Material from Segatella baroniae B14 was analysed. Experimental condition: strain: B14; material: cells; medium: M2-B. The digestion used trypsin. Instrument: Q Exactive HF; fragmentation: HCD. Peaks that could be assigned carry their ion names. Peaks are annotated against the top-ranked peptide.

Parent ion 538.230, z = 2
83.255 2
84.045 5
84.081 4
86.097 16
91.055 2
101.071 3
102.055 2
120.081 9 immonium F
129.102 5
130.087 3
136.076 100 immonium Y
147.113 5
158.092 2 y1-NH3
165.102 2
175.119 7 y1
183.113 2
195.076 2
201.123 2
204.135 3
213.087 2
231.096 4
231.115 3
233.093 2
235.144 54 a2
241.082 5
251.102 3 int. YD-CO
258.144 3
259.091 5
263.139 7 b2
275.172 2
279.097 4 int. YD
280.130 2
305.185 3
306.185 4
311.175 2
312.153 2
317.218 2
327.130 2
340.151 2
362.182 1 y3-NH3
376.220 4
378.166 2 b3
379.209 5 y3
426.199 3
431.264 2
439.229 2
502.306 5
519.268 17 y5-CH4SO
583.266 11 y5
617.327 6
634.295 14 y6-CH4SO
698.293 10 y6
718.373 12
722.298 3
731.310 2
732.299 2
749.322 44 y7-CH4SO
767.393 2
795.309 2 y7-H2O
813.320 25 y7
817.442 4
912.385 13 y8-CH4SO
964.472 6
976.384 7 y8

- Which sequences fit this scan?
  {"VYDDGM[+15.9949]GFR": "high"}

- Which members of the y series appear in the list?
  y1, y3, y5, y6, y7 and y8.